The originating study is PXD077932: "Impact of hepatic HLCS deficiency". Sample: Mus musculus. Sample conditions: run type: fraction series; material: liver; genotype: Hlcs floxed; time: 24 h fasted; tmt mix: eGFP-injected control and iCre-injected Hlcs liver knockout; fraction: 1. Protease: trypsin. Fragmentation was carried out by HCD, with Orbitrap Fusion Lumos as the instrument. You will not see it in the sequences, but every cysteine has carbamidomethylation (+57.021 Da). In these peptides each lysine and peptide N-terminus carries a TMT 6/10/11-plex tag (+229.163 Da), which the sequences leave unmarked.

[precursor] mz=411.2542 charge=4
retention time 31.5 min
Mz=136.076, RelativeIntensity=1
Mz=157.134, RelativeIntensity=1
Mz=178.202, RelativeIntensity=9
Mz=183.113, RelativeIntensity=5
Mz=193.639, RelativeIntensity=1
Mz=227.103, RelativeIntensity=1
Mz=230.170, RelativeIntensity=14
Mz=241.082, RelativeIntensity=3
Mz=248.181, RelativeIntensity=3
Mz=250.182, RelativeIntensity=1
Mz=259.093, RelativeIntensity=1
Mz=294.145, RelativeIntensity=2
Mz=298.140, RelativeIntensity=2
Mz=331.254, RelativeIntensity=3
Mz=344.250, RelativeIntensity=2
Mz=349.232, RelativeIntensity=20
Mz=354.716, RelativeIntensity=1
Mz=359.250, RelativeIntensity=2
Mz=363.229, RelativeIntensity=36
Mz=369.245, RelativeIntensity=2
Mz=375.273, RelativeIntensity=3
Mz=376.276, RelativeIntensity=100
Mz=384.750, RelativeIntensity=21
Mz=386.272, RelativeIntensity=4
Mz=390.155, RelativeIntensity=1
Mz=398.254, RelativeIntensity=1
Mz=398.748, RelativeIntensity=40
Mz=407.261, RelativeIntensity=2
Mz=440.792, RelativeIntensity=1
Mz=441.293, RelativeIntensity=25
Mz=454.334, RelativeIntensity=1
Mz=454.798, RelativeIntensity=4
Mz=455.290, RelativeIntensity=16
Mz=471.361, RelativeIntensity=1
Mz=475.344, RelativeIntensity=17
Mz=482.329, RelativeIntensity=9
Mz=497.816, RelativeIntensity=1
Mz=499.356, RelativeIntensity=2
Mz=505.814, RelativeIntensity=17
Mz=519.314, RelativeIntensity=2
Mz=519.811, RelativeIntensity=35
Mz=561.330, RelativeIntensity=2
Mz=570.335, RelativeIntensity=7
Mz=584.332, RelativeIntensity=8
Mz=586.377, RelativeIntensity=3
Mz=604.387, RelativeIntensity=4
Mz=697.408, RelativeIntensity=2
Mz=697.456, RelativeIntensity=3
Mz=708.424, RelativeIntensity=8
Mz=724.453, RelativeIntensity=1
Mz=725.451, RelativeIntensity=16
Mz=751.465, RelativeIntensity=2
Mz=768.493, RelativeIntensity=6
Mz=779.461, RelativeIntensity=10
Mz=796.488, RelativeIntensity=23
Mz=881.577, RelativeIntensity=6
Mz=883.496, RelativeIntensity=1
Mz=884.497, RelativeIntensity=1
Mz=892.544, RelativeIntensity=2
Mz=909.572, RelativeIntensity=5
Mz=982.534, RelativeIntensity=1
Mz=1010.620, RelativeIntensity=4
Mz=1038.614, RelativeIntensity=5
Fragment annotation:
mz,ion
376.276,y1 +K
475.344,y2 +V
604.387,y3 +E
386.272,b1 +R
193.639,b1++
499.356,b2 +L
250.182,b2++
725.451,b4 +PE
363.229,b4++
796.488,b5 +A
398.748,b5++
909.572,b6 +I
455.290,b6++
1038.614,b7 +E
519.811,b7++
584.332,b8++ +E
359.250,y1-NH3
586.377,y3-H2O
482.329,b2-NH3
708.424,b4-NH3
354.716,b4-NH3++
779.461,b5-NH3
892.544,b6-NH3
471.361,a2
697.456,a4
768.493,a5
881.577,a6
1010.620,a7
227.103,int(PE)
241.082,int(EE-H2O)
259.093,int(EE)
298.140,int(PEA)
230.170,cleaved tag
Call: RLPEAIEEVK
P(correct): 99%
Precursor error: +0.6 ppm
Bonds covered: 8 of 9
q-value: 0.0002
Source protein: Glyoxylate reductase/hydroxypyruvate reductase (Grhpr, Q91Z53)
Residues whose order the peaks leave open: P3-E4